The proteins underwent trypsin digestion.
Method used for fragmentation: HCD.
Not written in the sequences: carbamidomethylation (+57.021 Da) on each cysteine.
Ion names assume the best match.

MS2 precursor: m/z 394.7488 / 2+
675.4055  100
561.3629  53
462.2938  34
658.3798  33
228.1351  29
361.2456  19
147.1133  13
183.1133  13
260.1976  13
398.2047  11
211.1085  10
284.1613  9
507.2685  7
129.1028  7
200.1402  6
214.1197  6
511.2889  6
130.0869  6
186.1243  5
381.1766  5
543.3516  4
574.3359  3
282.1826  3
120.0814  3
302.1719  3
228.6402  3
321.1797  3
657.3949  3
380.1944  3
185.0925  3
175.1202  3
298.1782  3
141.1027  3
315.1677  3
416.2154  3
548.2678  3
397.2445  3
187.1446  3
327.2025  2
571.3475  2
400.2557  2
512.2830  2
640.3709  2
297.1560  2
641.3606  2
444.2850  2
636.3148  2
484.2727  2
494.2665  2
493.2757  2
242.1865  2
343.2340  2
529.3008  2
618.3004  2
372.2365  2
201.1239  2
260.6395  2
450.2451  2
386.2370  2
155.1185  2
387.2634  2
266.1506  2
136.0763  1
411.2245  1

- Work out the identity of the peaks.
  147.1133: y1 +K
260.1976: y2 +L
361.2456: y3 +T
462.2938: y4 +T
561.3629: y5 +V
675.4055: y6 +N
228.1351: b2 +IN
327.2025: b3 +V
529.3008: b5 +TT
129.1028: y1-H2O
130.0869: y1-NH3
242.1865: y2-H2O
343.2340: y3-H2O
444.2850: y4-H2O
543.3516: y5-H2O
657.3949: y6-H2O
658.3798: y6-NH3
211.1085: b2-NH3
411.2245: b4-NH3
511.2889: b5-H2O
200.1402: a2
386.2370: prec-NH3^2+
183.1133: int(VT-H2O)
186.1243: int(NV-CO)
201.1239: int(VT)
214.1197: int(NV)
284.1613: int(VTT-H2O)
297.1560: int(NVT-H2O)
302.1719: int(VTT)
315.1677: int(NVT)
416.2154: int(NVTT)

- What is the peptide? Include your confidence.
  INVTTLK, probability 99%

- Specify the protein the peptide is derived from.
  Glycoprotein integral membrane protein 1 (GINM1, Q9NU53), residues 45 to 51.

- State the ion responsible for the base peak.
  The peak at m/z 675.4055 is the ion y6, which here means the last 6 residues (NVTTLK), charge 1+.

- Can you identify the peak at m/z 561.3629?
  The identity of the m/z 561.3629 peak is y5: the last 5 residues (VTTLK), charge 1+.

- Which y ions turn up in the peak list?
  y1, y2, y3, y4, y5 and y6.